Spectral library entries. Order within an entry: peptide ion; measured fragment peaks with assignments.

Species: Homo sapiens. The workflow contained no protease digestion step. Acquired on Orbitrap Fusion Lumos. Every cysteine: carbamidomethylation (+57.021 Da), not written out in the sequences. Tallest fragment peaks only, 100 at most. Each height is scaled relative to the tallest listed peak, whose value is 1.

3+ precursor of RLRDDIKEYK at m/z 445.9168
110.071 / 0.02; 129.102 / 0.17 = y1-H2O; 130.086 / 0.04 = y1-NH3; 136.076 / 0.04 = imm(Y); 147.113 / 0.05 = y1; 226.154 / 0.02; 292.685 / 0.01; 310.175 / 0.07 = y2;
444.303 / 0.02; 496.271 / 0.01; 506.234 / 0.01; 518.256 / 0.02; 528.285 / 0.02; 536.977 / 0.01; 541.320 / 0.04 = b4; 559.329 / 0.01;
603.834 / 0.01; 611.361 / 0.01; 615.308 / 0.05; 639.317 / 0.04 = b5-NH3; 656.346 / 0.15 = b5; 680.398 / 0.01 = y5; 690.379 / 0.01; 719.048 / 0.01;
724.447 / 0.02; 752.403 / 0.01 = b6-NH3; 769.435 / 0.02 = b6; 786.457 / 0.03; 872.491 / 0.03; 879.484 / 0.04; 881.531 / 0.03; 889.517 / 0.04;
897.524 / 0.10 = b7; 998.572 / 0.07 = a8; 1008.556 / 0.16 = b8-H2O; 1026.567 / 0.24 = b8; 1044.579 / 0.02; 1144.611 / 0.02; 1158.562 / 0.02; 1161.635 / 0.28 = a9;
1172.608 / 0.02 = b9-NH3; 1189.630 / 0.17 = b9; 1207.643 / 0.18; 1257.624 / 0.02; 1299.701 / 0.02; 1317.723 / 0.31; 1335.734 / 1.00 = precursor; 1368.670 / 0.01;
1470.857 / 0.05; 1579.917 / 0.03; 1607.911 / 0.03
Match confidence: near certain, 99%

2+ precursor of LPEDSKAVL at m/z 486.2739
120.081 / 0.01; 129.102 / 0.05; 132.102 / 0.02 = y1; 157.133 / 0.09; 171.112 / 0.01 = internal-AV; 173.129 / 0.01; 183.149 / 0.04 = a2; 185.128 / 0.05;
199.107 / 0.01 = internal-PE-CO; 202.082 / 0.01; 211.144 / 0.04 = b2; 227.102 / 0.02 = internal-PE; 231.170 / 0.02 = y2; 261.155 / 0.02; 305.644 / 0.01; 342.128 / 0.01 = internal-PED;
374.239 / 0.02; 413.225 / 0.04; 429.269 / 0.02; 501.266 / 0.01; 513.229 / 0.01; 517.334 / 0.02 = y5; 531.240 / 0.01; 557.256 / 0.03 = internal-PEDSK;
584.375 / 0.04; 585.379 / 0.09; 610.282 / 0.01; 628.293 / 0.04 = internal-PEDSKA; 630.308 / 0.03; 632.361 / 0.06 = y6; 670.344 / 0.01 = b6; 674.380 / 0.01;
699.365 / 0.11; 699.424 / 0.02; 723.365 / 0.02 = b7-H2O; 727.361 / 0.18; 741.378 / 0.03 = b7; 743.394 / 0.01 = y7-H2O; 761.403 / 0.11 = y7; 770.415 / 0.02;
785.450 / 0.03; 786.454 / 0.18; 812.449 / 0.10 = a8; 825.446 / 0.01; 840.446 / 0.08 = b8; 858.455 / 1.00 = y8; 953.584 / 0.02; 970.613 / 0.43;
971.537 / 0.16 = precursor
Match confidence: near certain, 99%